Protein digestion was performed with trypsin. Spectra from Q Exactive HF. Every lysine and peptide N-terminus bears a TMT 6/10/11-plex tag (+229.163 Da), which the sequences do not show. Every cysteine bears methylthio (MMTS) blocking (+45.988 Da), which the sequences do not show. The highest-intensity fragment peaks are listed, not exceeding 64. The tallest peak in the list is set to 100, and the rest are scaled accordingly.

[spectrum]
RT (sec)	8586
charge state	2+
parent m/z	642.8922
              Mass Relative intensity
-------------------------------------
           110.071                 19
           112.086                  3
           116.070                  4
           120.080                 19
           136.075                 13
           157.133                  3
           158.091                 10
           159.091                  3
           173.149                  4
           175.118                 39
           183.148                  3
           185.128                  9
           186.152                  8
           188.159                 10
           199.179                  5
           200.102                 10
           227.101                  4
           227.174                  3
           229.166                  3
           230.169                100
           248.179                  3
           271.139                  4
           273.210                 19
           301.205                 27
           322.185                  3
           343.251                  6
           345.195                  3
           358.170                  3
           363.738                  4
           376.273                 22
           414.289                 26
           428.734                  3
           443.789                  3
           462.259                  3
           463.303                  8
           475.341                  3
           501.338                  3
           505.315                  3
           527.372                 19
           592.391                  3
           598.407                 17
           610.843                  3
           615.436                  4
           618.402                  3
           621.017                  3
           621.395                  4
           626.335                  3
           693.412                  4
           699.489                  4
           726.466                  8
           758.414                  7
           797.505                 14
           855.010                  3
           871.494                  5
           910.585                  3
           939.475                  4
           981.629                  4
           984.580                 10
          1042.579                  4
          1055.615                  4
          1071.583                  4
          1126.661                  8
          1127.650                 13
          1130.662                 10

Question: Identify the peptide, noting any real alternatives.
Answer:
#1 ALLAQAIAER, probability 0.99

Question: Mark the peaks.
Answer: tag ion (230.169), y1+ (175.118), b1+ (301.205), b2+ (414.289), b3+ (527.372), a1+ (273.210), b4+ (598.407), b6+ (797.505), y1-NH3+ (158.091), y9+ (984.580), b5+ (726.466), y7+ (758.414), y8+ (871.494), AQA internal (271.139), b8+ (981.629), b7+ (910.585), y3-NH3+ (358.170), imm R-NH3 (112.086)